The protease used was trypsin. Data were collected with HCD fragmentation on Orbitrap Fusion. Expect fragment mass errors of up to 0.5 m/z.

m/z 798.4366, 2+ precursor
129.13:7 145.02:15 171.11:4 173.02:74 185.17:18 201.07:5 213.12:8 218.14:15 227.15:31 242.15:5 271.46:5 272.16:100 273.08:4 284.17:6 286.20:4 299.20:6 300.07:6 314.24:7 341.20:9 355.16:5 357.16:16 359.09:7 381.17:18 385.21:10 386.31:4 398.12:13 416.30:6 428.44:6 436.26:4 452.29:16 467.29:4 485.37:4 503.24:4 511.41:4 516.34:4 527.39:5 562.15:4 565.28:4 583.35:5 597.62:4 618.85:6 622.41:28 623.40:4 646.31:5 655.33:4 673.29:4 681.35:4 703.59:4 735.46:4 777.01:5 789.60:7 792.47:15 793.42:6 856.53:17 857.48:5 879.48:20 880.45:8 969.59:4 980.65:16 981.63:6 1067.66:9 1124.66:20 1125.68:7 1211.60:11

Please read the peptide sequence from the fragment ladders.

With a charge of 2+, the precursor at m/z 798.4366 amounts to 1594.859 Da as a neutral molecule.

Starting from water plus a proton (19.018), the y series reads from the C-terminus:
y2 218.14: +199.12 = a gap, perhaps A + K/Q
y3 381.17: +163.03 = Y
y4 452.29: +71.12 = A
y5 565.28: +112.99 = L/I
y6 622.41: +57.13 = G
y7 735.46: +113.05 = L/I
y8 792.47: +57.01 = G
y9 879.48: +87.01 = S
y10 980.65: +101.17 = T
y11 1067.66: +87.01 = S
y12 1124.66: +57.00 = G
y13 1211.60: +86.94 = S
Delta mass, final y ion to intact peptide (MH+): 384.27 = a gap that this step does not resolve

The b ions, taken from the N-terminus, build up from a proton (1.007):
b2 173.02: +172.01 = a gap, perhaps A + T, or D + G
b3 272.16: +99.14 = V
b4 385.21: +113.05 = L/I

Sequence with mass gaps: [172.01]VLSGSTSGLGLAY[199.12]. Each L may be isoleucine.

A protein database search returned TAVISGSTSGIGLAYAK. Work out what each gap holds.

TA weighs 172.085, for the gap of 172.01.
AK weighs 199.132, for the gap of 199.12.
The peptide's calculated mass is 1594.857 Da.

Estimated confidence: very high
Fragment assignments:
* 129.13 = y1-H2O
* 145.02 = a2
* 173.02 = b2
* 201.07 = y2-NH3
* 218.14 = y2
* 272.16 = b3
* 357.16 = a4
* 381.17 = y3
* 385.21 = b4
* 452.29 = y4
* 511.41 = b6-H2O
* 565.28 = y5
* 622.41 = y6
* 623.40 = y6 iso1
* 735.46 = y7
* 789.60 = parent-H2O 2+
* 792.47 = y8
* 793.42 = y8 iso1
* 879.48 = y9
* 880.45 = y9 iso1
* 980.65 = y10
* 981.63 = y10 iso1
* 1067.66 = y11
* 1124.66 = y12
* 1125.68 = y12 iso1
* 1211.60 = y13